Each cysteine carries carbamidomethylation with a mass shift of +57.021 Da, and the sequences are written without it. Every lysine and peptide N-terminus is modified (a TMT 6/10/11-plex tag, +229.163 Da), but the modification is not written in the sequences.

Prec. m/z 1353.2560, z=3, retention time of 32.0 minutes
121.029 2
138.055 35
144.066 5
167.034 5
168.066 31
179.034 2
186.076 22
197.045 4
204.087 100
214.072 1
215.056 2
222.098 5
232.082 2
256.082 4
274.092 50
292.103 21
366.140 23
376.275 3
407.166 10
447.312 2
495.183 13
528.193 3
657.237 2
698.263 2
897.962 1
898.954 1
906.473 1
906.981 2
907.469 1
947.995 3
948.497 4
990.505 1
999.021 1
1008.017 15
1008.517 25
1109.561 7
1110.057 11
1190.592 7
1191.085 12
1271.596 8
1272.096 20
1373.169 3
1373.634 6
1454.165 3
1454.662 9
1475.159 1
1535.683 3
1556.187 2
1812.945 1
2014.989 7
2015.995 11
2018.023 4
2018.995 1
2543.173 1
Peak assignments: no ion series assigned
Candidates: not identified
Neutral mass: 4056.746 Da

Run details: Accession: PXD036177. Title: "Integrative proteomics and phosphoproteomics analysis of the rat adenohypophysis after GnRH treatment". The analysed material came from Rattus norvegicus. Sample conditions: material: adenohypophysis; multiplexed conditions: negative control and GnRH (gonadorelin) treated. The digest was prepared with trypsin. Data were collected with HCD fragmentation on Q Exactive HF.